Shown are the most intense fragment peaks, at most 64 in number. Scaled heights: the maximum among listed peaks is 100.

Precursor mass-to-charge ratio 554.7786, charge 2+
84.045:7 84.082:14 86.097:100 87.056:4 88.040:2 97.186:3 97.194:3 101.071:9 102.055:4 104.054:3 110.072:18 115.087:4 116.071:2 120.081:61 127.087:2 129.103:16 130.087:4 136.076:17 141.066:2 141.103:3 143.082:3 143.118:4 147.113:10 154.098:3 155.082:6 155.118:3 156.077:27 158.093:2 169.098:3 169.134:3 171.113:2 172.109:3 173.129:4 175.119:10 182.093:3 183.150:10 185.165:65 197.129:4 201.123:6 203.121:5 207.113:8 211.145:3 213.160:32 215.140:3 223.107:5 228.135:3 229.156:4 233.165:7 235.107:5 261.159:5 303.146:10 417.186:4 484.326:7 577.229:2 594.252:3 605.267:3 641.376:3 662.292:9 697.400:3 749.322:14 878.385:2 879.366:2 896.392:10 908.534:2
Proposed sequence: VLFSGSTNFH
Est. probability: 99%
Calculated mass: 1107.5349 Da; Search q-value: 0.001; Termini: one end was not made by the enzyme
Explained peaks:
| m/z | ion |
|---|---|
| 86.097 | imm L/I |
| 87.056 | imm N |
| 110.072 | imm H |
| 120.081 | imm F |
| 156.077 | y1 |
| 185.165 | a2 |
| 207.113 | internal FS-CO |
| 213.160 | b2 |
| 233.165 | internal LF-CO |
| 235.107 | internal FS |
| 261.159 | internal LF |
| 303.146 | y2 |
| 417.186 | y3 |
| 605.267 | y5 |
| 662.292 | y6 |
| 749.322 | y7 |
| 878.385 | y8-H2O |
| 879.366 | y8-NH3 |
| 896.392 | y8 |

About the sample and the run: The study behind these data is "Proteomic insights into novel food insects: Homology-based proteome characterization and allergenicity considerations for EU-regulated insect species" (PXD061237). Sample conditions: material: dried whole insect powder. The peptides result from digestion with trypsin. Instrument for these spectra: Q Exactive HF.